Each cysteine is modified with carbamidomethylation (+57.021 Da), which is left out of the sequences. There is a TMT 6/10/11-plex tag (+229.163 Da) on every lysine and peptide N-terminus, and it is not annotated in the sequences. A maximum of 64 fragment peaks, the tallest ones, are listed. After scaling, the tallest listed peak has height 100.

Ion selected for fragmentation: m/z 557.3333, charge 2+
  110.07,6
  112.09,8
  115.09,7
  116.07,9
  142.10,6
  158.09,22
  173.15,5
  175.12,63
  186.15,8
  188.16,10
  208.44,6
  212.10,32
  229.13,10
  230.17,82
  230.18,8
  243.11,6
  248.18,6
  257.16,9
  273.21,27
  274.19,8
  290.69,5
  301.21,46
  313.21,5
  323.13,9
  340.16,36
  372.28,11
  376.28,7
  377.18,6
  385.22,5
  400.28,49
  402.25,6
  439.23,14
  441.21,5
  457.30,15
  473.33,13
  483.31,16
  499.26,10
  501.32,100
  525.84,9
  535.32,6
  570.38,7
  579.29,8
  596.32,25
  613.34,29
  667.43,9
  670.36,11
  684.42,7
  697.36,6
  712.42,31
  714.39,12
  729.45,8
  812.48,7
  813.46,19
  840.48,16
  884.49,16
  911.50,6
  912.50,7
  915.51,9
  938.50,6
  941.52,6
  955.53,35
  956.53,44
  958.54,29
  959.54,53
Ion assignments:
y1 +R	175.12
y2 +V	274.19
y3 +Q	402.25
y5 +PN	613.34
y6 +T	714.39
y7 +V	813.46
b1 +A	301.21
b2 +V	400.28
b3 +T	501.32
b5 +PN	712.42
b6 +Q	840.48
y1-17	158.09
y2-17	257.16
y3-17	385.22
y4-17	499.26
y5-17	596.32
y6-17	697.36
b3-18	483.31
a1	273.21
a2	372.28
a3	473.33
a5	684.42
a6	812.48
int PN	212.10
int NQ	243.11
int PNQ	340.16
int PNQV	439.23
int TPNQ	441.21
Imm-R-17	112.09
tag ion	230.17
Assignment: AVTPNQVR (confident)
PTMs: only the fixed ones
Chemical formula: C45[13C]4H85N14[15N]O14
Theoretical neutral mass: 1112.6505 Da
Share of listed intensity explained: 65%
Bond coverage: 6 of 7
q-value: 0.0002
Protein: [F-actin]-monooxygenase MICAL1 (MICAL1, Q8TDZ2)
Residues: 473-480
Protein's organism: Homo sapiens
Measured neutral mass: 1112.652 Da

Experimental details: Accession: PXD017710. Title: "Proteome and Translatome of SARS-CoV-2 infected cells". The sample analysed here came from Homo sapiens. The digest was prepared with trypsin. Mass spectrometer: Q Exactive HF. Fragmentation method: HCD.